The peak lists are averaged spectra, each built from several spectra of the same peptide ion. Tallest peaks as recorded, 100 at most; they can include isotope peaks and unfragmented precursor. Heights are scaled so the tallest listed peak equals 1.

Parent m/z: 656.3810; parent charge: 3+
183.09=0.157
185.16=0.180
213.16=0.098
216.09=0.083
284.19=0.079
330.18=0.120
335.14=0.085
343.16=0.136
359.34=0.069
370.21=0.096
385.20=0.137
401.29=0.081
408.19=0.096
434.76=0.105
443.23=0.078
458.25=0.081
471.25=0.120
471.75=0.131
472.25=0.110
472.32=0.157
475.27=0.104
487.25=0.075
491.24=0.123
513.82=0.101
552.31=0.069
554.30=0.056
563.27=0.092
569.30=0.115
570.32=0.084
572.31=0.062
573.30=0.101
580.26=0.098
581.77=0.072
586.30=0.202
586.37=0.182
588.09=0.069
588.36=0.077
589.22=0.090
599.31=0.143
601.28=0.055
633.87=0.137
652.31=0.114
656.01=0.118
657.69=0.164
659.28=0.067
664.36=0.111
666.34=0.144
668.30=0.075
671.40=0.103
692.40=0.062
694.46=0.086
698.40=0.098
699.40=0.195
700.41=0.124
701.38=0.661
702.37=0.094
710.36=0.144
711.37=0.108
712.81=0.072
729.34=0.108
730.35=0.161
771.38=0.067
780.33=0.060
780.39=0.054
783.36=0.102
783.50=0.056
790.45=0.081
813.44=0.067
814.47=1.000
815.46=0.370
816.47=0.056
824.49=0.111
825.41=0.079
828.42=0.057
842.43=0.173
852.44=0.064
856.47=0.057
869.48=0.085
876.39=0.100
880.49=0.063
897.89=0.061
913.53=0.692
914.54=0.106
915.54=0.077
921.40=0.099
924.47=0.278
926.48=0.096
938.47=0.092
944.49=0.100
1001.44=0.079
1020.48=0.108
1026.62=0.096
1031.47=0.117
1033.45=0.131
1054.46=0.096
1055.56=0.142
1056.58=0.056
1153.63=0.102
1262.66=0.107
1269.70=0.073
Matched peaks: y(3) = 401.29, y(4) = 472.32, y(5) = 586.37, y(6) = 701.38, y(7) = 814.47, y(8) = 913.53, y(9) = 1026.62, y(9)²⁺ = 513.82, b(2) = 213.16, b(3) = 284.19, b(5) = 458.25, b(6) = 586.30, b(7) = 699.40, b(8) = 813.44, b(11) = 1153.63, y(14)-NH3²⁺ = 790.45, y(16)-NH3²⁺ = 869.48, b(6)-NH3 = 569.30, b(9)-NH3 = 924.47, a(2) = 185.16, a(7) = 671.40, int LDN = 343.16, b(6)-NH3 13C = 570.32, b(7) 13C = 700.41, y(7) 13C = 815.46, y(7) 13C2 = 816.47, y(8) 13C = 914.54, y(8) 13C2 = 915.54
Sequences that fit:
#1 LVASSQLNQLVLDNALLR: 99%
Modifications: none; Elemental formula: C86H151N25O27; Matched intensity: 45%

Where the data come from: The sample was taken from Zea mays. These are CID spectra.